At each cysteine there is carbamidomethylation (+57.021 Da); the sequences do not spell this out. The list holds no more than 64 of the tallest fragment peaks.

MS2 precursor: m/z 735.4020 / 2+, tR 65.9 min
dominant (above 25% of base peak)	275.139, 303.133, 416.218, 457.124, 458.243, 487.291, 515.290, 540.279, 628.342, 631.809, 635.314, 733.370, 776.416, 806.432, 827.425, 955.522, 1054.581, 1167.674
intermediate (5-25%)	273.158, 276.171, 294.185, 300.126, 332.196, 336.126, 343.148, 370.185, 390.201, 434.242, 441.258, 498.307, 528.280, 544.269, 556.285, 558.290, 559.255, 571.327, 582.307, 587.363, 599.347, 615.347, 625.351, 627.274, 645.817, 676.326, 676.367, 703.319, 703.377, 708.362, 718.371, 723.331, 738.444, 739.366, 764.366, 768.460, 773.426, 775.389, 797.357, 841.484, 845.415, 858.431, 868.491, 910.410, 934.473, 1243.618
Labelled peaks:
b2: 303.13
b3: 416.22
y8: 955.52
a2: 275.14
b4: 515.29
a4: 487.29
y9: 1054.58
y10: 1167.67
y5: 599.35
y4: 498.31
Peptide: [+26.0157]-FELVDQLTHLTK
Confidence: 40%
Alternative assignments: none of these - 60%
Precursor neutral mass: 1468.789 Da

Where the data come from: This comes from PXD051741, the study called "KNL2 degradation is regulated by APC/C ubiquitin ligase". Organism(s): Arabidopsis thaliana. Recorded for this sample: extract: IgG bead affinity purification, in-gel tryptic digest. Digestion: trypsin. The instrument was maXis.